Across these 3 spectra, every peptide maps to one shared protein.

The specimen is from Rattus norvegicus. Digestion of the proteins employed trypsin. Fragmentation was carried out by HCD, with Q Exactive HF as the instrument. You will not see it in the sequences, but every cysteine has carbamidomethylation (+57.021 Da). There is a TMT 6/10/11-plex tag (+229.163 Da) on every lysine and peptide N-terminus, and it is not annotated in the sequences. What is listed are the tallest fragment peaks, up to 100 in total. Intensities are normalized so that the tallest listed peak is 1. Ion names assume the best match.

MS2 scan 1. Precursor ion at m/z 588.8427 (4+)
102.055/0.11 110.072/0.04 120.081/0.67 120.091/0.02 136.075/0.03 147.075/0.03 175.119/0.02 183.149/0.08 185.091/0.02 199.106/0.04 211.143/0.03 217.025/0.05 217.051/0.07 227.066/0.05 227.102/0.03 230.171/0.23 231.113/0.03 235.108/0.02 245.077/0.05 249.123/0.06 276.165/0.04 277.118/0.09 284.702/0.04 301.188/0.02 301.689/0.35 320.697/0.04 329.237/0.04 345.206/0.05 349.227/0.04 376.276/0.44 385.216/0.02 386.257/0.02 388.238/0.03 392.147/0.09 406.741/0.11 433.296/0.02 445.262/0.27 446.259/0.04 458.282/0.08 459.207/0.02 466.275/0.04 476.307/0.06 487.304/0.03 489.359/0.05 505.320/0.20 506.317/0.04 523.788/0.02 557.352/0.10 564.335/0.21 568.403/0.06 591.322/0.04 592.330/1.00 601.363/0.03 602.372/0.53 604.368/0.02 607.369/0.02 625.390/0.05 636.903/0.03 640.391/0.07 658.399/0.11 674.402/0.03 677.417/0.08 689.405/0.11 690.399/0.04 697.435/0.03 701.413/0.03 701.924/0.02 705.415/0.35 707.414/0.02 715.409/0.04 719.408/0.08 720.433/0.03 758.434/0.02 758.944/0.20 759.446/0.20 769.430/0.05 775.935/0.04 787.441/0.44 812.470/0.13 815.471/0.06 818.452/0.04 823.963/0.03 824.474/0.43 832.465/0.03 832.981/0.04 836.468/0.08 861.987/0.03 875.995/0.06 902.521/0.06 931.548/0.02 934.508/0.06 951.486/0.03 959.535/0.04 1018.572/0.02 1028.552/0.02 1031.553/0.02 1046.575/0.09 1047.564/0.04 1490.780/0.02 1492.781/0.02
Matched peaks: 376.276 [y1] | 505.320 [y2] | 602.372 [y3] | 301.689 [y3++] | 689.405 [y4] | 345.206 [y4++] | 836.468 [y5] | 719.408 [y8++] | 824.474 [y10++] | 1018.572 [y14++] | 388.238 [b2] | 445.262 [b3] | 592.330 [b4] | 705.415 [b5] | 636.903 [b8++] | 758.944 [b10++] | 875.995 [b12++] | 487.304 [y2-H2O] | 815.471 [y10-H2O++] | 823.963 [b11-NH3++] | 564.335 [a4] | 677.417 [a5] | 183.149 [internal-IP-CO] | 185.091 [internal-SP] | 199.106 [internal-PE-CO] | 211.143 [internal-IP] | 227.066 [internal-ED-H2O] | 227.102 [internal-PE] | 235.108 [internal-FS] | 245.077 [internal-ED] | 392.147 [internal-EDF] | 568.403 [internal-PIK] | 812.470 [internal-PIKED] | 959.535 [internal-PIKEDF] | 102.055 [immonium E] | 120.081 [immonium F] | 230.171 [whole tag] | 759.446 [b10++ iso1]
Candidate peptides:
1. SAGFIPIKEDFSPEK 99%

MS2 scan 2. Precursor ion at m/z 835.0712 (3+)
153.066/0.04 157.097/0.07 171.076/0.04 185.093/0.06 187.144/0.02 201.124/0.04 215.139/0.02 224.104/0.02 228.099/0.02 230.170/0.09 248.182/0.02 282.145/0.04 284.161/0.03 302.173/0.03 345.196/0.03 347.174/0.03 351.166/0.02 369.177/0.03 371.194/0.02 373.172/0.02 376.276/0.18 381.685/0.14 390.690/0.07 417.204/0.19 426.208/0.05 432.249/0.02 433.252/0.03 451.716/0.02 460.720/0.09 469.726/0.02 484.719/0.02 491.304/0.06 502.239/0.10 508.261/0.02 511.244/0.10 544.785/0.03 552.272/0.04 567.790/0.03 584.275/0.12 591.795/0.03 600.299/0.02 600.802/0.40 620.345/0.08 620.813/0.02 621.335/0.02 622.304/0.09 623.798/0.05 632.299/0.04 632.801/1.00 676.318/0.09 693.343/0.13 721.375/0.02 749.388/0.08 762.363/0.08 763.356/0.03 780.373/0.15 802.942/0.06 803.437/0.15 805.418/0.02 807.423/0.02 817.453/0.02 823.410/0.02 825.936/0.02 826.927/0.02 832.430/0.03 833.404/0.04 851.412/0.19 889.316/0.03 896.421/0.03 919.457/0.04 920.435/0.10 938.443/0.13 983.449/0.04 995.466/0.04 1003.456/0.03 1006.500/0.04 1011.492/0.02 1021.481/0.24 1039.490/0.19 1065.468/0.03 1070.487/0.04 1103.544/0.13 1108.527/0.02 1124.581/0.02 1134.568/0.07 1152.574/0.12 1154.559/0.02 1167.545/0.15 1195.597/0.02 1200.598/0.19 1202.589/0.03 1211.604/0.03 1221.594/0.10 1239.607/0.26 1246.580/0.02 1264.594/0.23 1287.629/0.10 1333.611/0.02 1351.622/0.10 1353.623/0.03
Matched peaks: 376.276 [y1] | 491.304 [y2] | 620.345 [y3] | 749.388 [y4] | 896.421 [y5] | 983.449 [y6] | 1070.487 [y7] | 1167.545 [y8] | 584.275 [y8++] | 1264.594 [y9] | 632.801 [y9++] | 1351.622 [y10] | 676.318 [y10++] | 345.196 [b1] | 508.261 [b2] | 622.304 [b3] | 693.343 [b4] | 780.373 [b5] | 851.412 [b6] | 938.443 [b7] | 1039.490 [b8] | 1152.574 [b9] | 1239.607 [b10] | 832.430 [y5-CH4SO] | 919.457 [y6-CH4SO] | 1103.544 [y8-CH4SO] | 552.272 [y8-CH4SO++] | 1200.598 [y9-CH4SO] | 1246.580 [y9-H2O] | 600.802 [y9-CH4SO++] | 623.798 [y9-H2O++] | 1287.629 [y10-CH4SO] | 1333.611 [y10-H2O] | 762.363 [b5-H2O] | 833.404 [b6-H2O] | 920.435 [b7-H2O] | 1021.481 [b8-H2O] | 1134.568 [b9-H2O] | 1221.594 [b10-H2O] | 823.410 [a6] | 1011.492 [a8] | 1124.581 [a9] | 1211.604 [a10] | 157.097 [internal-SP-CO] | 185.093 [internal-SP] | 187.144 [internal-TI-CO] | 201.124 [internal-IS] | 215.139 [internal-TI] | 282.145 [internal-SPP] | 284.161 [internal-STI-H2O] | 302.173 [internal-STI] | 369.177 [internal-SPPS] | 230.170 [whole tag]
Candidate peptides:
1. DYNASASTISPPSSM(+15.99)EEDK 99%

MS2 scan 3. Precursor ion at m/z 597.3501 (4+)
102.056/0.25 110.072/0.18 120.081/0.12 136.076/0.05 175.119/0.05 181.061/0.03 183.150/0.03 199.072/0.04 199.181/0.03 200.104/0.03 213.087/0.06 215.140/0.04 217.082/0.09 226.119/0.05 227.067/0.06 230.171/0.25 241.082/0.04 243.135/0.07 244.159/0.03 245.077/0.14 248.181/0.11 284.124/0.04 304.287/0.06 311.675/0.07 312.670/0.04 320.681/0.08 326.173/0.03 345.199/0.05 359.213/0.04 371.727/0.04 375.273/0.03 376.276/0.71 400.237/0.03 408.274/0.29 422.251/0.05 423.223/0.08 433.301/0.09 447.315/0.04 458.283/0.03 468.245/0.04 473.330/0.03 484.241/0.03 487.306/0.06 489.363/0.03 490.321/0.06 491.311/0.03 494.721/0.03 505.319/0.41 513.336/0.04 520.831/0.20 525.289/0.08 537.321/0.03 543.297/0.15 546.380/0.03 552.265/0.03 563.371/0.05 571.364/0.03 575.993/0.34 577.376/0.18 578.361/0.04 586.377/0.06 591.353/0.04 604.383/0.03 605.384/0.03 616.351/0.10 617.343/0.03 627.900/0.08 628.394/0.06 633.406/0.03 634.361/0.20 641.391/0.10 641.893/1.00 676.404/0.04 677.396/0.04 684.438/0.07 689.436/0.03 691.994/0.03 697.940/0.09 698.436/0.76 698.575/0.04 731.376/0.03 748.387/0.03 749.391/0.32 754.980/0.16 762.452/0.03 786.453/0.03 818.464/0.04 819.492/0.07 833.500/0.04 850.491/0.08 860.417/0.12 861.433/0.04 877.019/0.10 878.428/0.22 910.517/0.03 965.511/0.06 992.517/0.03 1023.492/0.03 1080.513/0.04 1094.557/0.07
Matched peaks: 376.276 [y1] | 505.319 [y2] | 634.361 [y3] | 749.391 [y4] | 878.428 [y5] | 345.199 [b1] | 458.283 [b2] | 408.274 [b3++] | 520.831 [b5++] | 577.376 [b6++] | 641.893 [b7++] | 698.436 [b8++] | 754.980 [b9++] | 819.492 [b10++] | 877.019 [b11++] | 487.306 [y2-H2O] | 244.159 [y2-H2O++] | 616.351 [y3-H2O] | 617.343 [y3-NH3] | 731.376 [y4-H2O] | 860.417 [y5-H2O] | 689.436 [b8-H2O++] | 215.140 [internal-LE-CO] | 217.082 [internal-ED-CO] | 226.119 [internal-PQ] | 227.067 [internal-ED-H2O] | 243.135 [internal-LE] | 245.077 [internal-ED] | 468.245 [internal-PQLE] | 102.056 [immonium E] | 230.171 [whole tag]
Candidate peptides:
1. DIKPQLELIEDEEK 99%

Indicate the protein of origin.
Microtubule-associated protein 1B (Map1b, P15205).